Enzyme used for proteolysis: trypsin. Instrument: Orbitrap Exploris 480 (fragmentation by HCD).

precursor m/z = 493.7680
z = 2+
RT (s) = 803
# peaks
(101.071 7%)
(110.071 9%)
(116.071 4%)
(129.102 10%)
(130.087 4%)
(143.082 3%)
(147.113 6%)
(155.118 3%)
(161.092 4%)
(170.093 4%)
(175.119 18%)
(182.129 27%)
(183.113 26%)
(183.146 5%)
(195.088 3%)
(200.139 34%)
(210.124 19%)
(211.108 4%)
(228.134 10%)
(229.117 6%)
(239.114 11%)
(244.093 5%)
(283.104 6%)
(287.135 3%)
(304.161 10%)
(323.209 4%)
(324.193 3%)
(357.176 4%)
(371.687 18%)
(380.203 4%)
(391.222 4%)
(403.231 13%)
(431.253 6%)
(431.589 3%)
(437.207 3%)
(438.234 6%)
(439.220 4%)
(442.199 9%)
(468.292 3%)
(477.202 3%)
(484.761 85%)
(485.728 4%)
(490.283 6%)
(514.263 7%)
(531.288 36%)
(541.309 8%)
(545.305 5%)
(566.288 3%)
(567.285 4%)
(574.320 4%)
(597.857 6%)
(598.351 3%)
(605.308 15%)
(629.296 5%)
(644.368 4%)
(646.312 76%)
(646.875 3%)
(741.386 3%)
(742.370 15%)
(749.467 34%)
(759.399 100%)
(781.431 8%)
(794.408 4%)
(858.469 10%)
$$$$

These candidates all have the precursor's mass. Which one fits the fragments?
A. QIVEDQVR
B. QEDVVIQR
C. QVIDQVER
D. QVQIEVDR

QVIDQVER, labeled C. b and y ions matched to peaks: 3 for A, 2 for B, 9 for C and 5 for D.

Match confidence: 99%
Annotation:
101.071 a1
175.119 y1
200.139 a2
210.124 b2-H2O
211.108 b2-NH3
228.134 b2
229.117 int ID
244.093 int DQ
287.135 y2-NH3
304.161 y2
323.209 b3-H2O
324.193 b3-NH3
357.176 int IDQ
371.687 y6-NH3^2
380.203 y6^2
403.231 y3
438.234 b4-H2O
439.220 b4-NH3
484.761 prec-H2O^2
514.263 y4-NH3
531.288 y4
566.288 b5-H2O
646.312 y5
741.386 y6-H2O
742.370 y6-NH3
759.399 y6
794.408 b7-H2O
858.469 y7